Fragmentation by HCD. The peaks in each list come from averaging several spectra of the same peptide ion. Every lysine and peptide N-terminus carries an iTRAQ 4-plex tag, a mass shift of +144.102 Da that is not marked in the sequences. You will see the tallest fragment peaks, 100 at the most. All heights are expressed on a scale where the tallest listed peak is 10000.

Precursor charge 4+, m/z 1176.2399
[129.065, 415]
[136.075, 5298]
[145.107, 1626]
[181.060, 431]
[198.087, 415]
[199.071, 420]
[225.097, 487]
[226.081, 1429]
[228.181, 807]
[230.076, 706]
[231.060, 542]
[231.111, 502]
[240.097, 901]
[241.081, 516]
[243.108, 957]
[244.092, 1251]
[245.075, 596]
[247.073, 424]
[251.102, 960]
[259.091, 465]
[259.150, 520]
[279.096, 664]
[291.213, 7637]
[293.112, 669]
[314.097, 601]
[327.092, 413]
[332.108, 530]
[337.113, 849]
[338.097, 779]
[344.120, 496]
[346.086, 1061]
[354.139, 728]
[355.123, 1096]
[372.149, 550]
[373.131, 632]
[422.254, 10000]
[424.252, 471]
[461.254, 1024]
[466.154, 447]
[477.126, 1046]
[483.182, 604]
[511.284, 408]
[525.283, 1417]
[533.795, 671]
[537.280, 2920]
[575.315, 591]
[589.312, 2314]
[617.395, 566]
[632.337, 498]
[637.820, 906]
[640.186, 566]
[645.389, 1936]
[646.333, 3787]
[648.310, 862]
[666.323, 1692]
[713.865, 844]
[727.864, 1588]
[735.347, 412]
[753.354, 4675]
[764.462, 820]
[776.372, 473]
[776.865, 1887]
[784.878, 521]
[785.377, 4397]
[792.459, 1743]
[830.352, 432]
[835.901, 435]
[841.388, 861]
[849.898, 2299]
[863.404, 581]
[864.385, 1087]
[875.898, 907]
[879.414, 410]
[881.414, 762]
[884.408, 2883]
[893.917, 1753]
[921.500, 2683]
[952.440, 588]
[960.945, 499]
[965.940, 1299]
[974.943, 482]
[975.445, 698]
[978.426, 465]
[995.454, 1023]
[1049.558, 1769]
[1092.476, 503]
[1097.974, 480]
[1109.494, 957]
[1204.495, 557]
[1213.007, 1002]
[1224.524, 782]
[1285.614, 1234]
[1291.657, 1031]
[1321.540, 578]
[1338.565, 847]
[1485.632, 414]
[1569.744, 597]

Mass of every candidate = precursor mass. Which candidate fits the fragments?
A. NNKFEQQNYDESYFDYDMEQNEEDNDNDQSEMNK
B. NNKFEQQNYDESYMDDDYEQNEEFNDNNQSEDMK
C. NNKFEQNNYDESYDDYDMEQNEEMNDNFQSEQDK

B, NNKFEQQNYDESYMDDDYEQNEEFNDNNQSEDMK. Matched ions (b and y): 20 for A, 28 for B and 8 for C.

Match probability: 99%
Peak annotations: 136.075 -> imm. Y | 145.107 -> whole tag | 226.081 -> int(NE-H2O) | 230.076 -> int(ND) | 231.060 -> int(DD) | 241.081 -> int(EE-H2O) | 243.108 -> int(QN) | 244.092 -> int(NE) | 245.075 -> int(DE) | 247.073 -> int(MD) | 251.102 -> int(SY) | 259.091 -> int(EE) | 259.150 -> b1 | 279.096 -> int(YD) | 291.213 -> y1 | 293.112 -> int(YE) | 314.097 -> int(DES-H2O) | 332.108 -> int(DES) | 344.120 -> int(NDN) | 346.086 -> int(DDD) | 354.139 -> int(EQN-H2O) | 355.123 -> int(NEE-H2O) | 372.149 -> int(EQN) | 373.131 -> int(NEE) | 422.254 -> y2 | 461.254 -> b5++ | 477.126 -> int(MDDD) | 525.283 -> b6++ | 537.280 -> y3 | 589.312 -> b7++ | 617.395 -> a3 | 637.820 -> b8-NH3++ | 645.389 -> b3 | 646.333 -> b8++ | 648.310 -> y4-H2O | 666.323 -> y4 | 727.864 -> b9++ | 735.347 -> y5-H2O | 753.354 -> y5 | 764.462 -> a4 | 776.372 -> b10-H2O++ | 776.865 -> b10-NH3++ | 785.377 -> b10++ | 792.459 -> b4 | 841.388 -> b11-NH3++ | 849.898 -> b11++ | 863.404 -> y6-H2O | 864.385 -> y6-NH3 | 881.414 -> y6 | 884.408 -> b12-H2O++ | 921.500 -> b5 | 965.940 -> b13-H2O++ | 974.943 -> b13++ | 975.445 -> b13++ isotope | 978.426 -> y7-NH3 | 995.454 -> y7 | 1049.558 -> b6 | 1092.476 -> y8-NH3 | 1097.974 -> b15++ | 1109.494 -> y8 | 1204.495 -> b17-NH3++ | 1213.007 -> b17++ | 1224.524 -> y9 | 1291.657 -> b8 | 1321.540 -> y10-NH3 | 1338.565 -> y10 | 1485.632 -> y11 | 1569.744 -> b10